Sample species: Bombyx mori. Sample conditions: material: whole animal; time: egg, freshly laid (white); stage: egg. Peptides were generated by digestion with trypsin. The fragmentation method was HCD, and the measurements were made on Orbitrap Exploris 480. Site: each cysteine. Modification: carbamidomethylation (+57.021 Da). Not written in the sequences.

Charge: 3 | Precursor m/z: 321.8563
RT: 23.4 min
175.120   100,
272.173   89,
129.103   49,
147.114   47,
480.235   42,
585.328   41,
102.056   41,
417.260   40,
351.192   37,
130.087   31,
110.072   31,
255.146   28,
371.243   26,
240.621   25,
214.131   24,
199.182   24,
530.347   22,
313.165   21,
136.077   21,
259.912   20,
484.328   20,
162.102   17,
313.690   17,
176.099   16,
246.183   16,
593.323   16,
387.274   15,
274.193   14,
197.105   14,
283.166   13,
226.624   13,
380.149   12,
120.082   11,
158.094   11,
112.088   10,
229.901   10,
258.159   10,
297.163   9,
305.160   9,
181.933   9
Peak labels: E immonium 102.056; H immonium 110.072; R-17 immonium 112.088; y1-17 158.094; y1 175.120; b3^2 176.099; b2-17 197.105; b2 214.131; b4^2 240.621; y2-17 255.146; y2 272.173; b5^2 297.163; b3 351.192; y3 371.243; b4 480.235; y4 484.328; b5 593.323
Proposed sequence: GRHELVPR
Chance of being right: 0.99
Lower-ranked matches: -
Molecular formula: C41H70N16O11; Precursor mass error: +6.3 ppm; Backbone bonds with an ion: 6 of 7; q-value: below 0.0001; Species: Bombyx mori; Order taken from the database: G1-R2